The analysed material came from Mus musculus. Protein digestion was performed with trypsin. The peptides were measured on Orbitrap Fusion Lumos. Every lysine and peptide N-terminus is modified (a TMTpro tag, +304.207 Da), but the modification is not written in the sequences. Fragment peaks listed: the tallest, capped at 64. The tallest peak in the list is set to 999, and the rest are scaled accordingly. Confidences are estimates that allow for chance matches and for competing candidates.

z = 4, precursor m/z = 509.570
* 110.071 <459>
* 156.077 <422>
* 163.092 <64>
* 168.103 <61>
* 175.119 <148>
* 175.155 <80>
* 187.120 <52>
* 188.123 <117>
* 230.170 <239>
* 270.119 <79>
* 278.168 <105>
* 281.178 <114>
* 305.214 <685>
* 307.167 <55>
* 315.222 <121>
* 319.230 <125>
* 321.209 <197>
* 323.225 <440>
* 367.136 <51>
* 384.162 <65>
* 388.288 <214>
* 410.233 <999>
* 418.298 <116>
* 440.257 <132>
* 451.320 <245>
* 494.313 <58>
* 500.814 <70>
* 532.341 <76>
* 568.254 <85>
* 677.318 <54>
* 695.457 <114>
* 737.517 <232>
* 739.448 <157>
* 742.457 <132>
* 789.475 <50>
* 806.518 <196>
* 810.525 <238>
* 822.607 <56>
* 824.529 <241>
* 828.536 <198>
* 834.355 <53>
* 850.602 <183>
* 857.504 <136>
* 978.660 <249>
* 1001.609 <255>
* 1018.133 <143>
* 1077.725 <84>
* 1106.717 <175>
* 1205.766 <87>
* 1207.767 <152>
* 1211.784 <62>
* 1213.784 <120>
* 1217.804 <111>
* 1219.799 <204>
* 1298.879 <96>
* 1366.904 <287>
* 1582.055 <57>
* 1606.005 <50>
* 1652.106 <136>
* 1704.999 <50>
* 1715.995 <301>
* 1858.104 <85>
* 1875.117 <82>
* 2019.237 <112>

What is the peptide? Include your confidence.
  KIQQLKNNH (99%)

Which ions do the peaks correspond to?
immonium H (110.071); y1 (156.077); y2 (270.119); cleaved tag (305.214); y3-NH3 (367.136); y3 (384.162); b1 (737.517); a2 (822.607); b2 (850.602); b3 (978.660); parent++ (1018.133); b4 (1106.717); b5 (1219.799); b6 (1652.106)

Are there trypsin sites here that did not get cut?
The count is 2, after K1 and K6.

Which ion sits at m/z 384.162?
Assignment for m/z 384.162: y3, i.e. the last 3 residues (NNH), charge 1+.

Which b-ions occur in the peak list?
b1, b2, b3, b4, b5 and b6.